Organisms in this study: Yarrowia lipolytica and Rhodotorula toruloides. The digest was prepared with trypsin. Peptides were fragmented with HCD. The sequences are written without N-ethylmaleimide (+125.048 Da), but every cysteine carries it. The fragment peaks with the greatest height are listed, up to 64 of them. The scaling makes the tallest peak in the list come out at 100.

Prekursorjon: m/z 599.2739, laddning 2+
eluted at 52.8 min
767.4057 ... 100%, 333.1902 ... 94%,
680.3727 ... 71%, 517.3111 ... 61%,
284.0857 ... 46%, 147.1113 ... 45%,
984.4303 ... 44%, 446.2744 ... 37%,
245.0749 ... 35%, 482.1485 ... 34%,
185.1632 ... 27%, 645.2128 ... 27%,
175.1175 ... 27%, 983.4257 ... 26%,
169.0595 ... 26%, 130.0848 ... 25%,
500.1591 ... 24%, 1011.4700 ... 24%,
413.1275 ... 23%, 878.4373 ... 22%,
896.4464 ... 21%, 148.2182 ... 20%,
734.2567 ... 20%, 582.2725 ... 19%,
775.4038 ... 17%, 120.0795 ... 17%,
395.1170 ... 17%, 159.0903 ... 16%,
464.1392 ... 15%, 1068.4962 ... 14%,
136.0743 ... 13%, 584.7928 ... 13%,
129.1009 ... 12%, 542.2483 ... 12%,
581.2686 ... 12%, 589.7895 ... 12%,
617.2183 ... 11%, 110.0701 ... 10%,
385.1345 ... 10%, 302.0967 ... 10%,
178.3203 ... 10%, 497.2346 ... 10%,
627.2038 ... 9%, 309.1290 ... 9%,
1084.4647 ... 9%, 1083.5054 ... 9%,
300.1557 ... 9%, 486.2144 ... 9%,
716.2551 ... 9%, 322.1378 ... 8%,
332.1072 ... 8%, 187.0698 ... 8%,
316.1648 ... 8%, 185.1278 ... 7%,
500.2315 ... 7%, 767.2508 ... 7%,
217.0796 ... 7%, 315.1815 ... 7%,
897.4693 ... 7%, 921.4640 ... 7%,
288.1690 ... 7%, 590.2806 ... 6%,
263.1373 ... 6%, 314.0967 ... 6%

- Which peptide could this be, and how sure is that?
  EGDESYALWK
Probability correct: 99%

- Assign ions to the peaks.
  [(129.1009, "y1-H2O"), (130.0848, "y1-NH3"), (136.0743, "Y immonium"), (147.1113, "y1"), (159.0903, "W immonium"), (169.0595, "b2-H2O"), (185.1278, "int. AL"), (187.0698, "b2"), (217.0796, "int. ES"), (245.0749, "int. DE"), (284.0857, "b3-H2O"), (302.0967, "b3"), (314.0967, "int. DES-H2O"), (315.1815, "y2-H2O"), (316.1648, "y2-NH3"), (322.1378, "int. SYA"), (332.1072, "int. DES"), (333.1902, "y2"), (413.1275, "b4-H2O"), (446.2744, "y3"), (497.2346, "y8-H2O++"), (500.1591, "b5-H2O"), (517.3111, "y4"), (680.3727, "y5"), (734.2567, "b7-H2O"), (767.4057, "y6"), (878.4373, "y7-H2O"), (896.4464, "y7"), (1011.4700, "y8"), (1068.4962, "y9")]

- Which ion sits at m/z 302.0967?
  m/z 302.0967 corresponds to b3, i.e. the first 3 residues (EGD), charge 1+.

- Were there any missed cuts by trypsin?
  There are none.

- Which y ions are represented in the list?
  y1, y2, y3, y4, y5, y6, y7, y8 and y9.

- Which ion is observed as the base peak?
  m/z 767.4057 is identified as y6, representing the last 6 residues (SYALWK), charge 1+.